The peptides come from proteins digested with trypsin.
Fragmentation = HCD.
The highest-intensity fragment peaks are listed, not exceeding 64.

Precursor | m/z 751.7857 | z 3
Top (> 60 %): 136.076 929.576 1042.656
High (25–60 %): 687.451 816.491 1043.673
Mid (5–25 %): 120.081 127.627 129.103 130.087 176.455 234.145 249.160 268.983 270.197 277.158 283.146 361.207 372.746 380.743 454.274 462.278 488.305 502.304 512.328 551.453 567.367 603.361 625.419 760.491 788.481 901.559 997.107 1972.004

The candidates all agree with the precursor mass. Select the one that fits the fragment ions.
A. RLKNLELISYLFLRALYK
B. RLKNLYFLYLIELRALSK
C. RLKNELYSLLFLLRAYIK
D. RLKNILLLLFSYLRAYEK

Answer B: RLKNLYFLYLIELRALSK. Matched b and y ions by option: 3 for A, 10 for B, 2 for C and 3 for D.

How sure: confident, 98%
Ions assigned: 120.08 [immonium F]; 129.10 [y1-H2O+]; 130.09 [y1-NH3+]; 136.08 [immonium Y]; 234.15 [y2+]; 270.20 [b2+]; 512.33 [b4+]; 603.36 [y10++]; 625.42 [b5+]; 687.45 [y6+]; 788.48 [b6+]; 816.49 [y7+]; 929.58 [y8+]; 1042.66 [y9+]